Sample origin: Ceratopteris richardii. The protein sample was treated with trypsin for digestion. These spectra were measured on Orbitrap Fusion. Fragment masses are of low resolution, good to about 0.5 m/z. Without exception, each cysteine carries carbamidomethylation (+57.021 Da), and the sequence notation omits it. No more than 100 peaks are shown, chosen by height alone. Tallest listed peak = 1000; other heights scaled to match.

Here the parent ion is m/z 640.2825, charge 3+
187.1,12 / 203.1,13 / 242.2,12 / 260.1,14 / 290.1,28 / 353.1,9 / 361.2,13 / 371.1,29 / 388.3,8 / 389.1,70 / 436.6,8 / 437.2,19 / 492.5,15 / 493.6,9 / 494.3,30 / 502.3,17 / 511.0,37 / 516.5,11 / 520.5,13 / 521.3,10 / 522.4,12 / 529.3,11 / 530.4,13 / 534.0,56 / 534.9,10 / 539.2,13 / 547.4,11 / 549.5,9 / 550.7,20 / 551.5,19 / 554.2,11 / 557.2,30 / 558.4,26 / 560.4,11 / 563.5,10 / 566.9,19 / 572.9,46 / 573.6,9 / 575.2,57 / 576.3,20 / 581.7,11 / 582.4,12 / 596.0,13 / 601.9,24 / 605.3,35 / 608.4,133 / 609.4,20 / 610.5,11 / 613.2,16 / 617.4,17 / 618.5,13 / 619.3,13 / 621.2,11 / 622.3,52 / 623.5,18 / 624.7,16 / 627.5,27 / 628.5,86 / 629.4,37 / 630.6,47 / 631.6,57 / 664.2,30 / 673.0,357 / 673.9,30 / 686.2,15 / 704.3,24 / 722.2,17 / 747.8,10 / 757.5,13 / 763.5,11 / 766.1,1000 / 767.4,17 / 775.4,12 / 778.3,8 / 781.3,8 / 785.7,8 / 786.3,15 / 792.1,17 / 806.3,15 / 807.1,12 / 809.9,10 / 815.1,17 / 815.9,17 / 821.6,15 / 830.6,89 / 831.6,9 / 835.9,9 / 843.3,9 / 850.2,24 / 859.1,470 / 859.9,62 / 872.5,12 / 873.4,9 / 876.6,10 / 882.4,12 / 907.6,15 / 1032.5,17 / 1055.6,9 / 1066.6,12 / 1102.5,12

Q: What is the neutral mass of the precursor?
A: Multiplying (m/z − 1.00728) by 3 gives a neutral mass of 1917.826 Da.

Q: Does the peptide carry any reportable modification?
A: No modification to report.

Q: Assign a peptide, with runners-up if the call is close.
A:
- DSGEWEDIDIEKPDDR - 0.99

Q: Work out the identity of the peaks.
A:
* 766.1 = y12(2+)
* 859.1 = y14(2+)
* 673.0 = y11(2+)
* 608.4 = y10(2+)
* 830.6 = y13(2+)
* 389.1 = b4
* 575.2 = b5
* 511.0 = y12(3+)
* 494.3 = y8(2+)
* 557.2 = b5-H2O
* 371.1 = b4-H2O
* 290.1 = y2
* 704.3 = b6
* 576.3 = b5+i